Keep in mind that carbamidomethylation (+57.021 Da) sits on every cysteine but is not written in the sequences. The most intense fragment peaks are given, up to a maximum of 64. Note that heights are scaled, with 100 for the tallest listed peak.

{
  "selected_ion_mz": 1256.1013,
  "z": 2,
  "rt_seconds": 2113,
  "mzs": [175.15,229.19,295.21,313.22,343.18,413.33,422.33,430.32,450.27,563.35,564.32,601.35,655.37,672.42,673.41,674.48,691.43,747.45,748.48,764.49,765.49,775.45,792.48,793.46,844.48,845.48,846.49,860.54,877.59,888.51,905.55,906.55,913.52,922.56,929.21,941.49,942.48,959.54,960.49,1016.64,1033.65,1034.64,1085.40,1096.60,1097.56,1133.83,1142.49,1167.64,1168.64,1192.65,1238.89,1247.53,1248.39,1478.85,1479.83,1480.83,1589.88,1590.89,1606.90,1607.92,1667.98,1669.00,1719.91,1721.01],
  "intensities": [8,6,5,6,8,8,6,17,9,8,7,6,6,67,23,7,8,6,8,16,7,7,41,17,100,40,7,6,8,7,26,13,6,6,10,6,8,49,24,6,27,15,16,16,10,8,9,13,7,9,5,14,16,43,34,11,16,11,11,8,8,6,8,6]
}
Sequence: VENPTNHIQPTLAHN[Deamidated]GDAGNPASR, probability 0.98
Molecular formula: C104H163N35O38 | Monoisotopic mass: 2510.1898 Da | Matched intensity: 86% | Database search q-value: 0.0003 | Organism: Toxoplasma gondii | Residues whose order the peaks leave open: V1-E2, P4-N6, T11-L12, G16-D17, G19-N20, P21-S23
Assignments:
y1	175.15
b2	229.19
b3	343.18
y4-NH3	413.33
b4-H2O	422.33
y4	430.32
y6	601.35
b6	655.37
y7	672.42
y7 isotope	673.41
y14++	691.43
a7	764.49
b7-NH3	775.45
b7	792.48
b7 isotope	793.46
y9	844.48
y9 isotope	845.48
y17++	860.54
a8	877.59
b8-NH3	888.51
b8	905.55
b8 isotope	906.55
y18++	929.21
y10-H2O	941.49
y10-NH3	942.48
y10	959.54
y10 isotope	960.49
b9-NH3	1016.64
b9	1033.65
b9 isotope	1034.64
y21++	1085.40
y11	1096.60
y11 isotope	1097.56
y22++	1142.49
y12	1167.64
y12 isotope	1168.64
p-H2O++	1247.53
y15	1478.85
y15 isotope	1479.83
y16-NH3	1589.88
y16-NH3 isotope	1590.89
y16	1606.90
y16 isotope	1607.92
b15	1667.98
b15 isotope	1669.00
y17	1719.91
y17 isotope	1721.01

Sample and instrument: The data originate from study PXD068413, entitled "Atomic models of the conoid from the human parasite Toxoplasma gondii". The biological material was derived from Toxoplasma gondii. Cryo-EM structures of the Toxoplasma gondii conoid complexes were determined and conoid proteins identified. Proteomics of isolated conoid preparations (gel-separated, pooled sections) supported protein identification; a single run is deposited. The proteins had been digested by trypsin. These spectra were measured on Orbitrap Eclipse. Low-resolution MS/MS; allow 0.5 m/z on fragment masses.